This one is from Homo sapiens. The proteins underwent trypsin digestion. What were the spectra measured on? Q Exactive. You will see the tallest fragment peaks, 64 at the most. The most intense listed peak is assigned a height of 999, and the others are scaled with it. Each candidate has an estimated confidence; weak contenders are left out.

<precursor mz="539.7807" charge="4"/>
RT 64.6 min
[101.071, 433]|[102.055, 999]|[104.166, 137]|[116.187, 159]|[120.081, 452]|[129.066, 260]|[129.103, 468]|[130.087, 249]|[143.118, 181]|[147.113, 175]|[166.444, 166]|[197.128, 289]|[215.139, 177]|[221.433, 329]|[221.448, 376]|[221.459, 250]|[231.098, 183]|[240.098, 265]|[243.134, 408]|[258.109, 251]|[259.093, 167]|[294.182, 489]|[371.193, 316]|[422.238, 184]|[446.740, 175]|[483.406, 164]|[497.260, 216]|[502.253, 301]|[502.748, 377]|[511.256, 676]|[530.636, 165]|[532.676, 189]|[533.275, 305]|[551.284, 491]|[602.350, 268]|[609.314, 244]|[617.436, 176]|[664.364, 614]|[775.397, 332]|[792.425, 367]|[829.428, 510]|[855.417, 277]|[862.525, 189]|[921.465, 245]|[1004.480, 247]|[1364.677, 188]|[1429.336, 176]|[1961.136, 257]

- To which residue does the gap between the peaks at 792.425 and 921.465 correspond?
  Observed difference: 129.040. Matching residue: glutamate (E). Residue mass: 129.043.

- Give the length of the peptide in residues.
  18 residues.

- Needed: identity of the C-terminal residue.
  Lysine (K)

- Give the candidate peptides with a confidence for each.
  QKHAQAVEELTEQLEQFK
P(correct): 99%
Runners-up: none close

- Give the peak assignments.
    102.055 imm E
  511.256 b9²⁺
  551.284 y4
  294.182 y2
  129.103 y1-H2O
  120.081 b2-H2O²⁺
  101.071 a1
  243.134 int EL
  502.748 b9-NH3²⁺
  792.425 y6
  775.397 y6-NH3
  371.193 int EQL
  533.275 y4-H2O
  502.253 b9-H2O²⁺
  197.128 int LT-H2O
  240.098 int EQ-H2O
  258.109 int EQ
  130.087 y1-NH3
  1004.480 b9-NH3
  921.465 y7
  609.314 b11-H2O²⁺
  1364.677 b12
  422.238 y3
  231.098 int TE
  215.139 int LT
  446.740 b8²⁺
  147.113 y1
  259.093 int EE

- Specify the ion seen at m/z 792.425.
  m/z 792.425 is assigned as y6, that is, the last 6 residues (QLEQFK), charge 1+.